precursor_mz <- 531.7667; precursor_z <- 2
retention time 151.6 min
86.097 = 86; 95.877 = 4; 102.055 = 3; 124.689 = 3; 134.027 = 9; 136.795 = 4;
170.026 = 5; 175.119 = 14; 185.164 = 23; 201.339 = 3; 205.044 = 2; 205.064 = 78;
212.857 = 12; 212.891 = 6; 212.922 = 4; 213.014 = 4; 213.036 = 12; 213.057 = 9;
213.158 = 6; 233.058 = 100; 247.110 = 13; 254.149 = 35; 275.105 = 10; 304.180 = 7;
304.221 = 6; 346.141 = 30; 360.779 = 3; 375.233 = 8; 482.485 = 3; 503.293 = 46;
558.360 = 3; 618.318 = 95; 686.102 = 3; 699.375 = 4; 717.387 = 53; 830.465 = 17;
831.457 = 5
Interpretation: AC(cm)LVDQSLR
Estimated probability: 0.99
Also possible: none found
Molecular formula: C43H75N13O16S
Matched intensity: 80%
Bonds covered: 6 of 8
Protein match: Thy-1 membrane glycoprotein (THY1, A0A5F4WGV9)
Protein positions: 27-35
Observed mass: 1061.519 Da
Peptide ends: one end was not made by the enzyme
Fragment annotation: 233.058 is b2, 618.318 is y5, 86.097 is immonium L/I, 205.064 is a2, 717.387 is y6, 503.293 is y4, 346.141 is b3, 185.164 is internal-LV-CO, 830.465 is y7, 175.119 is y1, 247.110 is internal-C(cm)L-CO, 275.105 is internal-C(cm)L, 375.233 is y3, 213.158 is internal-LV, 699.375 is y6-H2O

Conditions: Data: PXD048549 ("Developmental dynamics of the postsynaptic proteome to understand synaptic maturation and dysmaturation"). The study covers Callithrix jacchus and Mus musculus. Sample details: health: normal; time: adult; extract: postsynaptic density fraction. Digest: trypsin. The mass spectrometer used was Q Exactive HF-X, with HCD as the fragmentation method.